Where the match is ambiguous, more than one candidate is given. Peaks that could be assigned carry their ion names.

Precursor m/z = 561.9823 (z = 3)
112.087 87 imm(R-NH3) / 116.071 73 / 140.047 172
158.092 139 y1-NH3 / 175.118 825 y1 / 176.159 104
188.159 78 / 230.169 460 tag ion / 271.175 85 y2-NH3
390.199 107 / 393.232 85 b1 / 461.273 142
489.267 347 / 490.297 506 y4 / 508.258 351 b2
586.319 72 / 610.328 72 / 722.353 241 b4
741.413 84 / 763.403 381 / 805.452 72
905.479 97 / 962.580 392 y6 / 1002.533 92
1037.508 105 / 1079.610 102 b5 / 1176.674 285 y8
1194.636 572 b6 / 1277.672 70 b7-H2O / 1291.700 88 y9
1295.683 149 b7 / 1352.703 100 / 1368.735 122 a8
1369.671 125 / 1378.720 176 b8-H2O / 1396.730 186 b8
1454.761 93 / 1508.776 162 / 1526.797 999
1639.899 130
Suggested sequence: (tmt)-YDVDK(tmt)DTTLR
ID confidence: confident, 99%
Other candidates: -
Modifications: a TMT 6/10/11-plex tag on the N-terminus and a TMT 6/10/11-plex tag on K5
Calculated monoisotopic mass: 1682.9245 Da
Precursor error: +0.3 ppm
Intensity explained: 58%
Bonds covered: 8 of 9
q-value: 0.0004
Protein's organism: Nematostella vectensis
Observed mass: 1682.925 Da

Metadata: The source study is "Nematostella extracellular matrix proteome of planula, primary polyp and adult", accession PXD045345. Derived from Nematostella vectensis. Recorded for this sample: material: decellularized mesoglea (extracellular matrix). Peptides were generated by digestion with trypsin. Run on Q Exactive.